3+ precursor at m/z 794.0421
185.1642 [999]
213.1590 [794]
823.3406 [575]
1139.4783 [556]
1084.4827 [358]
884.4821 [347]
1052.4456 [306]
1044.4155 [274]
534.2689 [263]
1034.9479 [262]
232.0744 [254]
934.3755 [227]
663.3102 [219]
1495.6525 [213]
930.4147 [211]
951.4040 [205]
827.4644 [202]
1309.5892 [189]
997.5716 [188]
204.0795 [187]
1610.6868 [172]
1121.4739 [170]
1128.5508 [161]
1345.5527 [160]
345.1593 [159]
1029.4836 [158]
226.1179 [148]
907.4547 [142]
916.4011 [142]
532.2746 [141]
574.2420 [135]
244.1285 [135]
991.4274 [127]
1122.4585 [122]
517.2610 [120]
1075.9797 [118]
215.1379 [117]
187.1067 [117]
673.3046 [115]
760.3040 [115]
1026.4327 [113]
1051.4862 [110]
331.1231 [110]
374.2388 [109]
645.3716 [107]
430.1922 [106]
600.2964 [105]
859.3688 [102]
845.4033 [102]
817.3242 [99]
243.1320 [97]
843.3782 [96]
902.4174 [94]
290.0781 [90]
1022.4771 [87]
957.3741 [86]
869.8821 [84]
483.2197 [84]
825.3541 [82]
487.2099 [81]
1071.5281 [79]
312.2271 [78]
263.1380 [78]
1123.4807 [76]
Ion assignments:
- a2, 185.16
- b2, 213.16
- y6, 823.34
- y9, 1139.48
- y20^2, 1084.48
- y8, 1052.45
- y4, 534.27
- y19^2, 1034.95
- y7-NH3, 934.38
- y5, 663.31
- y13, 1495.65
- y7, 951.40
- y11, 1309.59
- y14, 1610.69
- y9-H2O, 1121.47
- b12, 1128.55
- internal-DK, 244.13
- y18^2, 991.43
- y9-NH3, 1122.46
- internal-VS, 187.11
- y19-NH3^2, 1026.43
- internal-SGAD, 331.12
- y3, 374.24
- internal-ADKD, 430.19
- internal-C(+57.02)E, 290.08
- y15^2, 869.88
- b11, 1071.53
- b3, 312.23
Likeliest peptide: LVVSGADKDGEGLSTQC(+57.02)EC(+57.02)NIK, probability 0.99
Precursor error: -0.1 ppm
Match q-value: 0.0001
Source protein: Desmoglein-3 (DSG3, P32926)

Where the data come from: The sample material stems from Homo sapiens. The sample: material: saliva. Protease for the digest: trypsin. The fragmentation method was HCD, and the measurements were made on Q Exactive.